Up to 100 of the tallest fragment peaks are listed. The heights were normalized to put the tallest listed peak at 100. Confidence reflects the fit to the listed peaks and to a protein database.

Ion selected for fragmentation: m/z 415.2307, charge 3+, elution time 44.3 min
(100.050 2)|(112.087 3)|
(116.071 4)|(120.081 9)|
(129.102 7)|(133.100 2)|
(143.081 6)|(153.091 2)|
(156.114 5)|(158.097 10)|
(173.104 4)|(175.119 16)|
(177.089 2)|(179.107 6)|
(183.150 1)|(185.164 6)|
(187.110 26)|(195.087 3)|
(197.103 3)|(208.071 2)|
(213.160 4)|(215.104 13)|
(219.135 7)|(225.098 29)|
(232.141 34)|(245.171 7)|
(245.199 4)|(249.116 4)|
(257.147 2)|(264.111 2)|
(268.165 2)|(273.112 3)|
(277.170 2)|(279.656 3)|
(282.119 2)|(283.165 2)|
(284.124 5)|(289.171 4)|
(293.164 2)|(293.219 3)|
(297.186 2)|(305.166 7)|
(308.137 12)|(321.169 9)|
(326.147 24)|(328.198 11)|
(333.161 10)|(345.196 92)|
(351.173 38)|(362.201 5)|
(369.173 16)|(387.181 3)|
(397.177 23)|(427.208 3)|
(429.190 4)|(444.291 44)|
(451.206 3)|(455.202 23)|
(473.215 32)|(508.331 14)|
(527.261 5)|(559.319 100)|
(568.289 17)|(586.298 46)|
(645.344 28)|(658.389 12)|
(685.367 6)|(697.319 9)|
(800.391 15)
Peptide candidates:
* SHTFLVDVLGR, probability 99%
Modifications: none; Formula: C56H90N16O16; Matched intensity: 53%; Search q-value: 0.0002
Peak identities: 112.09 -> imm R-17, 120.08 -> imm F, 175.12 -> y1, 185.16 -> internal LV-28, 197.10 -> a2, 213.16 -> internal LV, 215.10 -> internal VD, 225.10 -> b2, 232.14 -> y2, 308.14 -> b3-18, 326.15 -> b3, 328.20 -> y3-17, 444.29 -> y4, 455.20 -> b4-18, 473.22 -> b4, 559.32 -> y5, 568.29 -> b5-18, 586.30 -> b5, 658.39 -> y6, 685.37 -> b6, 800.39 -> b7

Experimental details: Protease for the digest: trypsin.